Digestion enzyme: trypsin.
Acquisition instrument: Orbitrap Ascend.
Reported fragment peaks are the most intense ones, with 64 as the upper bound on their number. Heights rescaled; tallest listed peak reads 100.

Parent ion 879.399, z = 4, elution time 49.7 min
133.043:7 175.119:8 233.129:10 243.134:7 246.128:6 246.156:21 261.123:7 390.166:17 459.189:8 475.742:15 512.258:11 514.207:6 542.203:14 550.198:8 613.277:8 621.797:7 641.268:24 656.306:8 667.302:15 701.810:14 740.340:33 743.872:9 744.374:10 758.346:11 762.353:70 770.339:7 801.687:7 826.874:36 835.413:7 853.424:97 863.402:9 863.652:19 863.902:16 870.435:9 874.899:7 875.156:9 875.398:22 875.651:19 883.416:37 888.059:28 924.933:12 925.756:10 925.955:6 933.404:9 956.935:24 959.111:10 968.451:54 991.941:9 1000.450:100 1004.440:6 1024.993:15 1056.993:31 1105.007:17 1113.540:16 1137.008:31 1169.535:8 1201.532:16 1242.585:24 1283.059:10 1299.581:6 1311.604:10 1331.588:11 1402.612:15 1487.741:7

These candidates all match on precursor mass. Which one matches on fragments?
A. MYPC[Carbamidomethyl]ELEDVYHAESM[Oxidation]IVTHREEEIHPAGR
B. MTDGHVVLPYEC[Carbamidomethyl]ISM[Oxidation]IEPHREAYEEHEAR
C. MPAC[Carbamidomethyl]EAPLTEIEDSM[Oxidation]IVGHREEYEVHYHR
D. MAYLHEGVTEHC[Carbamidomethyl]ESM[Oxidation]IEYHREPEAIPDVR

The answer is B. The b and y ions that match come to 1 for A, 30 for B, 3 for C and 1 for D.

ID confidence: 99%
What each peak is: {"175.119": "y1+", "246.156": "y2+", "512.258": "y4+", "770.339": "y6+", "933.404": "y7+", "1004.440": "y8+", "762.353": "y12++", "826.874": "y13++", "883.416": "y14++", "956.935": "y15++", "1000.450": "y16++", "667.302": "y16+++", "1056.993": "y17++", "1137.008": "y18++", "1201.532": "y19++", "1283.059": "y20++", "1331.588": "y21++", "888.059": "y21+++", "925.756": "y22+++", "542.203": "b5+", "641.268": "b6+", "740.340": "b7+", "853.424": "b8+", "475.742": "b9++", "1113.540": "b10+", "1242.585": "b11+", "621.797": "b11++", "1402.612": "b12+", "701.810": "b12++", "758.346": "b13++", "924.933": "y15-CH4SO++", "968.451": "y16-CH4SO++", "991.941": "y16-NH3++", "1024.993": "y17-CH4SO++", "1105.007": "y18-CH4SO++", "1169.535": "y19-CH4SO++", "1299.581": "y21-CH4SO++", "835.413": "b8-H2O+", "514.207": "a5+", "613.277": "a6+", "863.402": "prec-CH4SO++++", "874.899": "prec-H2O++++", "233.129": "internal PY-CO", "243.134": "internal IE", "261.123": "internal PY", "390.166": "internal PYE", "550.198": "internal PYEC[Carbamidomethyl]", "133.043": "Imm-C(cam)", "863.652": "prec-CH4SO++++ M+1", "863.902": "prec-CH4SO++++ M+2", "875.156": "prec-H2O++++ M+1"}